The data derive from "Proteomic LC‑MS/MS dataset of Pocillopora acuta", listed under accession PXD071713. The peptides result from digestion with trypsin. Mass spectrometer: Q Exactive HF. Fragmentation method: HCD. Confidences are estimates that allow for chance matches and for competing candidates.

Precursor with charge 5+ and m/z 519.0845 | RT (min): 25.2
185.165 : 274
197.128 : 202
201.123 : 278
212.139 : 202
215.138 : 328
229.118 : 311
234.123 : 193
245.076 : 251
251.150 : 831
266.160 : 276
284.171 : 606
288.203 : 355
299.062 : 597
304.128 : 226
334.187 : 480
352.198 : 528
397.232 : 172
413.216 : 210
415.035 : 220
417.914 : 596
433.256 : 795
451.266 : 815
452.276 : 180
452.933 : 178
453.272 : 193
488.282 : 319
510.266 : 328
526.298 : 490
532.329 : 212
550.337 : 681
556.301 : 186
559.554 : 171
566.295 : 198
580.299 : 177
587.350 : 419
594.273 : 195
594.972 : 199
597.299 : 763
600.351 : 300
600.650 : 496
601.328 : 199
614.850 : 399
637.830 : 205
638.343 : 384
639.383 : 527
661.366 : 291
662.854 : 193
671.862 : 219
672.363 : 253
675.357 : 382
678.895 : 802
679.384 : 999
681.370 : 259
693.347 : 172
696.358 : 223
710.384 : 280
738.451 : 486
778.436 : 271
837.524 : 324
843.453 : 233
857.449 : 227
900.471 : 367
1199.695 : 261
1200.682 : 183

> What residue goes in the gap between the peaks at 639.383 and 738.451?
The match is valine (V): gap 99.068, residue mass 99.068.

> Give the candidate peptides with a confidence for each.
IHTVVELDENNKPHQVVILEHK
Estimated confidence: 99%

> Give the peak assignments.
- 284.17: y2 +HK
- 413.22: y3 +E
- 526.30: y4 +L
- 639.38: y5 +I
- 738.45: y6 +V
- 837.52: y7 +V
- 1199.70: y10 +PHQ
- 600.35: y10++
- 778.44: y13++ +NNK
- 900.47: y15++ +DE
- 600.65: y15+++
- 638.34: y16+++ +L
- 681.37: y17+++ +E
- 251.15: b2 +IH
- 352.20: b3 +T
- 451.27: b4 +V
- 550.34: b5 +V
- 679.38: b6 +E
- 266.16: y2-H2O
- 334.19: b3-H2O
- 433.26: b4-H2O
- 532.33: b5-H2O
- 661.37: b6-H2O
- 201.12: internal TV
- 229.12: internal VE
- 245.08: internal DE
Likely co-fragmented peptide: KPLGDAQFVSATYR [z=3] - y4 510.27, y5 597.30, b7 710.38, b8 857.45